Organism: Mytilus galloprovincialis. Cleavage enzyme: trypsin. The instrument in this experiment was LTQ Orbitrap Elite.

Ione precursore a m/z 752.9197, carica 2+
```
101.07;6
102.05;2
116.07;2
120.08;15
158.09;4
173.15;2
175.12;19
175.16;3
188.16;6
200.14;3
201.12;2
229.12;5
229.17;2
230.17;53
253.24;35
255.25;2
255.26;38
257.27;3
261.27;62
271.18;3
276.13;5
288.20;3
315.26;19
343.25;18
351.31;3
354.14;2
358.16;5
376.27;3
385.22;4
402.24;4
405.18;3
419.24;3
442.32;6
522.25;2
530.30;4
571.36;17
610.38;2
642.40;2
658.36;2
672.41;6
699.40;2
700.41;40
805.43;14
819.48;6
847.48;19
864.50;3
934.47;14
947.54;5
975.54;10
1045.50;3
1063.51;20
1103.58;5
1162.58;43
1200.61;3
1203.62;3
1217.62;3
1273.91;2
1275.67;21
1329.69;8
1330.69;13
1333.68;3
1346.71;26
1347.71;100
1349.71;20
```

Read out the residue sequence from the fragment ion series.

The neutral mass of the precursor (m/z 752.9197, 2+) is 1503.825 Da.

In the y series, reading runs from the C-terminus and begins at water plus a proton (19.018):
y1 175.12: +156.10 = R
y2 288.20: +113.08 = L/I
y3 402.24: +114.04 = N
y4 530.30: +128.06 = Q
y5 658.36: +128.06 = Q
y6 805.43: +147.07 = F
y7 934.47: +129.04 = E
y8 1063.51: +129.04 = E
y9 1162.58: +99.07 = V
Mass difference, last y ion to MH+: 342.25 = L/I with the terminal +229.16

b series (read from the N-terminus; start 1.007, a proton):
b1 343.25: +342.24 = L/I with the terminal +229.16
b2 442.32: +99.07 = V
b3 571.36: +129.04 = E
b4 700.41: +129.05 = E
b5 847.48: +147.07 = F
b6 975.54: +128.06 = Q
b7 1103.58: +128.04 = Q
Delta mass, final b ion to full peptide (MH+ minus water): 383.24 = a gap of unknown composition

For the matched peptide, [TMT6plex]-IVEEFQQNLR, the calculated mass is 1503.825 Da. Note that the steps do not separate L from I.

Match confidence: secure
Ions assigned: [(101.07, "Imm-Q"), (102.05, "Imm-E"), (120.08, "Imm-F"), (158.09, "y1-NH3"), (175.12, "y1"), (230.17, "tag ion"), (271.18, "y2-NH3"), (288.20, "y2"), (315.26, "a1"), (343.25, "b1"), (358.16, "int. VEE"), (385.22, "y3-NH3"), (402.24, "y3"), (405.18, "int. EFQ"), (442.32, "b2"), (530.30, "y4"), (571.36, "b3"), (658.36, "y5"), (672.41, "a4"), (700.41, "b4"), (805.43, "y6"), (819.48, "a5"), (847.48, "b5"), (934.47, "y7"), (947.54, "a6"), (975.54, "b6"), (1045.50, "y8-H2O"), (1063.51, "y8"), (1103.58, "b7"), (1162.58, "y9"), (1200.61, "b8-NH3")]